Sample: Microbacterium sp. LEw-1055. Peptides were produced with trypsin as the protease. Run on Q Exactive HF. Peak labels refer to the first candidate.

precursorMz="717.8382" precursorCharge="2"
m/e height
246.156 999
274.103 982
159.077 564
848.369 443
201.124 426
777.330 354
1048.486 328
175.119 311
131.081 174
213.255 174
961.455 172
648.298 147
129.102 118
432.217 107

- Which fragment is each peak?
  131.081 is a2, 159.077 is b2, 175.119 is y1, 201.124 is int LS, 246.156 is y2, 274.103 is b3, 432.217 is y4, 648.298 is y6, 777.330 is y7, 848.369 is y8, 961.455 is y9, 1048.486 is y10

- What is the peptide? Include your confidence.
  SADLSLAESEADAR - very high

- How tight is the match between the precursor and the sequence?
  Theoretical m/z 717.8390; mass error -1.1 ppm.

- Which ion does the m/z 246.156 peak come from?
  m/z 246.156 is identified as y2, representing the last 2 residues (AR), charge 1+.

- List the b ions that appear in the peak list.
  b2 and b3.

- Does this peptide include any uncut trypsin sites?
  Missed cleavages: none.